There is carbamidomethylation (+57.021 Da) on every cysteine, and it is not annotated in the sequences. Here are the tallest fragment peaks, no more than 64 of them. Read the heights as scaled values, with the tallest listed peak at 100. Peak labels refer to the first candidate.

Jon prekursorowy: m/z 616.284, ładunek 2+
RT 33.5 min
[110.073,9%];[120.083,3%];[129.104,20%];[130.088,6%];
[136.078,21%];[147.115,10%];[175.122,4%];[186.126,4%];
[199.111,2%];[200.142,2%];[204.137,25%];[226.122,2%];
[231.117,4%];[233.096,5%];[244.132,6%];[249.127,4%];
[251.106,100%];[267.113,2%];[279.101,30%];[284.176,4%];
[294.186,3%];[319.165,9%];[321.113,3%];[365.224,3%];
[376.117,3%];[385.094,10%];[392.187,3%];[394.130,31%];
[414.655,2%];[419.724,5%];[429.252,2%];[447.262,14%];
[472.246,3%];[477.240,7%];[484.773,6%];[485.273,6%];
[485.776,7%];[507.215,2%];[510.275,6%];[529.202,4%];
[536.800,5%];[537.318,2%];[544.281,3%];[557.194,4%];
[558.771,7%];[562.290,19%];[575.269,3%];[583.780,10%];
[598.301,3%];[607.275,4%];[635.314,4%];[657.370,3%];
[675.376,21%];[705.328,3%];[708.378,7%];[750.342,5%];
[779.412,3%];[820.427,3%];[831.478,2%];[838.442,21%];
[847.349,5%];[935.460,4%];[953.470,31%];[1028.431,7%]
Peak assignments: y1-H2O = 129.104; y1-NH3 = 130.088; immonium Y = 136.078; y1 = 147.115; y2-H2O = 186.126; y2 = 204.137; internal-DK = 244.132; a2 = 251.106; b2 = 279.101; y3 = 319.165; b3-H2O = 376.117; internal-DYL = 392.187; b3 = 394.130; y7^2+ = 419.724; y4-H2O = 429.252; y4 = 447.262; internal-LDKD = 472.246; y8^2+ = 477.240; internal-DYLD = 507.215; a4 = 529.202; y5-H2O = 544.281; b4 = 557.194; y9^2+ = 558.771; y5 = 562.290; precursor-H2O^2+ = 607.275; y6-H2O = 657.370; y6 = 675.376; y7-H2O = 820.427; y7 = 838.442; y8-H2O = 935.460; y8 = 953.470; b8 = 1028.431
Top candidate: DYDYLDKDGK - very strong
PTMs: none | Molecular formula: C54H78N12O21 | Intensity explained: 75% | Backbone bonds with an ion: 9 of 9 | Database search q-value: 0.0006 | Neutral mass: 1230.553 Da | Residues whose order the peaks leave open: none

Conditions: Cleavage enzyme: trypsin. MS/MS on Q Exactive HF-X, fragmentation by HCD.